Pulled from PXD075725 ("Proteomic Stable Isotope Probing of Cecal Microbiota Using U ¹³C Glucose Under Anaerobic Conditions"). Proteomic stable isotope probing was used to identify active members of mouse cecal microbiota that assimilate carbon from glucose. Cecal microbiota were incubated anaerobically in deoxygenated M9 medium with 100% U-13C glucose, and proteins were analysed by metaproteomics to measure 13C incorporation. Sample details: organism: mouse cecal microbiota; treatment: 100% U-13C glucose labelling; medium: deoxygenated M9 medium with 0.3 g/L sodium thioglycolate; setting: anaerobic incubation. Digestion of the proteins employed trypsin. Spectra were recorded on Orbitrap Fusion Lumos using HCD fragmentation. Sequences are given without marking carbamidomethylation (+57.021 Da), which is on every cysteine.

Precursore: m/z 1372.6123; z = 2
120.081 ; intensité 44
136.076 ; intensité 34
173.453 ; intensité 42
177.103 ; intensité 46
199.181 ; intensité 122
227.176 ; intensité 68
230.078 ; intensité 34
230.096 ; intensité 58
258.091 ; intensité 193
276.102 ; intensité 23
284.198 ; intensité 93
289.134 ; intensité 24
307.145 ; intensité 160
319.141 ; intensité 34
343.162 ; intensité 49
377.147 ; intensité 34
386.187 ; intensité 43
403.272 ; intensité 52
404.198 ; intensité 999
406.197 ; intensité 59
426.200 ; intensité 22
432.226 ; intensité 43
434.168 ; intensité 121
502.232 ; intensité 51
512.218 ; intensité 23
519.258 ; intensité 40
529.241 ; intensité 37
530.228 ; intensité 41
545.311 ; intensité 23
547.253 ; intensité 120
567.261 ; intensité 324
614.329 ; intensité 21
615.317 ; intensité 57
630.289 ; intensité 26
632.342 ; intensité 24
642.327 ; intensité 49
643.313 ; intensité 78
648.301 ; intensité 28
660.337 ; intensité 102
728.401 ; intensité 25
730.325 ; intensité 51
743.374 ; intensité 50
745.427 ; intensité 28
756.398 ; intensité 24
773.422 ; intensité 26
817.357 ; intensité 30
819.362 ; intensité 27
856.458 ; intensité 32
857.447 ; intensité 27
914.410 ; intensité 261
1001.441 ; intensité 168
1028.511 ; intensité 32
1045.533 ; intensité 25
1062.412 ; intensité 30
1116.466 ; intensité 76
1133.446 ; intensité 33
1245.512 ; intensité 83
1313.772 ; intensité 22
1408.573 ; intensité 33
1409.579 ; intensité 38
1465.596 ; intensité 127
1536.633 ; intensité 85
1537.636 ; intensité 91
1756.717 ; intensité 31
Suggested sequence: IIGFNDLTNGYAGYEDSPSYYPCK
Confidence: 99%
Chemical formula: C124H174N28O41S
Calculated monoisotopic mass: 2743.2112 Da
Matched intensity: 82%
Backbone bonds with an ion: 19 of 23
Observed mass: 2743.210 Da
Residues the ladder does not order: F4-N5, T8-N9, C23-K24
Peak annotations: 120.081 (F immonium), 136.076 (Y immonium), 199.181 (a2+), 227.176 (b2+), 230.078 (int(ND)), 230.096 (int(PC-CO)), 258.091 (int(PC)), 284.198 (b3+), 289.134 (y2-H2O+), 307.145 (y2+), 319.141 (int(GFN)), 343.162 (int(NDL)), 377.147 (int(FND)), 386.187 (y3-H2O+), 404.198 (y3+), 432.226 (int(IGFN)), 434.168 (int(GFND)), 545.311 (b5+), 567.261 (y4+), 632.342 (a6+), 642.327 (b6-H2O+), 643.313 (b6-NH3+), 660.337 (b6+), 730.325 (y5+), 745.427 (a7+), 756.398 (b7-NH3+), 773.422 (b7+), 817.357 (y6+), 856.458 (b8-H2O+), 857.447 (b8-NH3+), 914.410 (y7+), 1001.441 (y8+), 1028.511 (b10-NH3+), 1045.533 (b10+), 1116.466 (y9+), 1245.512 (y10+), 1408.573 (y11+), 1409.579 (y11+ 13C), 1465.596 (y12+), 1536.633 (y13+), 1537.636 (y13+ 13C), 1756.717 (y15+)